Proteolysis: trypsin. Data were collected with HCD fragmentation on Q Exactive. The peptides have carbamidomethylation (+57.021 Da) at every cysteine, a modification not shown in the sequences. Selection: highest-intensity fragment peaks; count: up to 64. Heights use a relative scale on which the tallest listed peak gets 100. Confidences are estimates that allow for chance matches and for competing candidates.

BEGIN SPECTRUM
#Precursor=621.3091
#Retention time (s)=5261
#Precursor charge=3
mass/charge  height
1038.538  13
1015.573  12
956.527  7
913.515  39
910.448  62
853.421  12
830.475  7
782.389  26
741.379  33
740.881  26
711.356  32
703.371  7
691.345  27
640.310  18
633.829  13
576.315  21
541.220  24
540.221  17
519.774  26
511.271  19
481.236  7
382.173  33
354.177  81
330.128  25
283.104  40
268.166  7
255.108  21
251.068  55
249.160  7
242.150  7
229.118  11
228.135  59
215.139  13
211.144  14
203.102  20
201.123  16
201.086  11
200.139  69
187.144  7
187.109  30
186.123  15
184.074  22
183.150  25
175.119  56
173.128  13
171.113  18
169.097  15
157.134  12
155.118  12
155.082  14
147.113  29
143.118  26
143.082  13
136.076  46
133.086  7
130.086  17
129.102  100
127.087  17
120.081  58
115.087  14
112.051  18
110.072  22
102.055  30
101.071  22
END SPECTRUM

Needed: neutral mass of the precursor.
Result 1860.905 Da; calc: (m/z − 1.00728) × 3.

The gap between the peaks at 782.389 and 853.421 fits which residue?
The match is alanine (A): gap 71.032, residue mass 71.037.

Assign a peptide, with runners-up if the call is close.
[Gln->pyro-Glu]-QGGGVVDDIKGAAAEAQHR (confidence 0.99)

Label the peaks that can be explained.
101.071 -> immonium Q, 102.055 -> immonium E, 110.072 -> immonium H, 175.119 -> y1, 255.108 -> a4, 283.104 -> b4, 330.128 -> int(VDD), 354.177 -> a5, 382.173 -> b5, 481.236 -> b6, 511.271 -> y4, 519.774 -> y10++, 576.315 -> y11++, 633.829 -> y12++, 640.310 -> y5, 691.345 -> y13++, 711.356 -> y6, 740.881 -> y14++, 741.379 -> y14++ isotope, 782.389 -> y7, 853.421 -> y8, 910.448 -> y9, 1038.538 -> y10

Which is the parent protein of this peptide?
Antifreeze protein (hiC12, Q9SLP7), residues 54 to 72 (not unique: other genes encoding it, 1).

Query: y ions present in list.
y1, y4, y5, y6, y7, y8, y9, y10, y11, y12, y13 and y14.

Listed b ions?
b4, b5 and b6.